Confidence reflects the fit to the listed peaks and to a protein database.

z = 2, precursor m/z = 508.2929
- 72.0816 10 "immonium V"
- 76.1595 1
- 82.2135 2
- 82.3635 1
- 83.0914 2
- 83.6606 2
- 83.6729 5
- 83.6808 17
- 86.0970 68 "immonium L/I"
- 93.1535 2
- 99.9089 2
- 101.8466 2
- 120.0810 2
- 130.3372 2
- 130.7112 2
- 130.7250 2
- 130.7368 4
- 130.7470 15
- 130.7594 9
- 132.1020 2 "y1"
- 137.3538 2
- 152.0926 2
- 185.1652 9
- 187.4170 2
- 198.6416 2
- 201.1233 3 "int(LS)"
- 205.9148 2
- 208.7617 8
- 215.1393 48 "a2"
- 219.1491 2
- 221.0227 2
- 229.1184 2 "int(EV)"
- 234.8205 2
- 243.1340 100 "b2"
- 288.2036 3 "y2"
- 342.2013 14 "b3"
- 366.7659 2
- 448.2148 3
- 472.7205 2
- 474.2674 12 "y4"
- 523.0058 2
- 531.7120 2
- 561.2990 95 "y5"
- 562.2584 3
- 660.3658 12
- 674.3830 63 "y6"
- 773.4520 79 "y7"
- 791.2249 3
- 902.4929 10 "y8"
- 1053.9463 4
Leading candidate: LEVLSGERL (confidence 50%); alternatively LEVISGERL (confidence 50%)
Leucine and isoleucine cannot be told apart here.
Measured neutral mass: 1014.571 Da

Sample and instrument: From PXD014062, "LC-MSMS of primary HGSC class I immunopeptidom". The sample was obtained from Homo sapiens. Sample conditions: material: ovarian tumor tissue; clinical group: high-grade serous ovarian carcinoma; extract: MHC class I immunoprecipitated peptides (W6/32). The experiment did not involve protease digestion of the sample. Instrument for these spectra: Q Exactive HF.